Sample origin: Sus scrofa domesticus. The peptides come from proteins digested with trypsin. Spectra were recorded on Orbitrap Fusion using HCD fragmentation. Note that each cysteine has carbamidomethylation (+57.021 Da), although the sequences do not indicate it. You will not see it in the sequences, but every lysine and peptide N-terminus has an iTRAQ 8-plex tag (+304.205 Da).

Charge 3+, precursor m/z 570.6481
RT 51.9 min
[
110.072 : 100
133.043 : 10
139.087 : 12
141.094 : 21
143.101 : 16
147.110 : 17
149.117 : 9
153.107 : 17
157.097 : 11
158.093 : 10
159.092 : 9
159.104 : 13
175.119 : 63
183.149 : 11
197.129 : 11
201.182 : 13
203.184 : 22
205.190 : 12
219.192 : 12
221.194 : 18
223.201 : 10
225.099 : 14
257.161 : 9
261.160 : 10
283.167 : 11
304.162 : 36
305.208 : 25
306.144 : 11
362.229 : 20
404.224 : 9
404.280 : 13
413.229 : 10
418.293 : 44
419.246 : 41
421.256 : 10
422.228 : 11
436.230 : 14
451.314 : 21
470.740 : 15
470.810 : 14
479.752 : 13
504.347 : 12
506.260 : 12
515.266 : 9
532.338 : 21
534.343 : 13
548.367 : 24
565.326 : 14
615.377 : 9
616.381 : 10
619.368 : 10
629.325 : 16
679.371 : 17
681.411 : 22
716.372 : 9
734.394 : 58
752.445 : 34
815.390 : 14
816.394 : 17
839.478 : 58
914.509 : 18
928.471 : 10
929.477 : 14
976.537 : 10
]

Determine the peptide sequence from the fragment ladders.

Precursor m/z 570.6481 at 3+ works out to 1708.922 Da neutral mass.

Starting from water plus a proton (19.018), the y series reads from the C-terminus:
y1 175.119: +156.101 = R
y3 421.256: +246.137 = maybe F + V; order not shown
y4 534.343: +113.087 = L/I
y5 681.411: +147.068 = F
y6 752.445: +71.034 = A
y7 839.478: +87.033 = S
y8 976.537: +137.059 = H
What is left from the last y ion to MH+: 733.39 = a gap, left open

b series, reading in from the N-terminus, initial value a proton (1.007):
b1 362.229: +361.222 = G with the terminal +304.21
b3 532.338: +170.109 = maybe A + V, or G + L/I; order not shown
b4 619.368: +87.030 = S
b5 734.394: +115.026 = D

So far the sequence reads G(170.109 Da)SDHSAFL(246.137 Da)R, with masses in place of the unread parts. Any L could be I.

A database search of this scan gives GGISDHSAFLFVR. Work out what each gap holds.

170.109 Da is GI, whose residues add up to 170.106.
246.137 Da is FV, whose residues add up to 246.137.
Calculated mass 1708.920 Da; observed 1708.922 Da.

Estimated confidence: confident, 99%
Peak assignments:
175.119 y(1)
421.256 y(3)
534.343 y(4)
681.411 y(5)
752.445 y(6)
839.478 y(7)
976.537 y(8)
362.229 b(1)
532.338 b(3)
619.368 b(4)
734.394 b(5)
436.230 b(6)^2
479.752 b(7)^2
515.266 b(8)^2
158.093 y(1)-NH3
257.161 y(2)-NH3
404.224 y(3)-NH3
470.740 b(7)-H2O^2
506.260 b(8)-H2O^2
504.347 a(3)
225.099 int HS
261.160 int FL
306.144 int SAF
110.072 imm(H)
Probably co-isolated: IM(+15.99)NVIGEPIDER, charge 3, m/z 569.31; its peaks: y(2) 304.162, y(5) 629.325, b(3) 679.371, y(7) 815.390, y(8) 928.471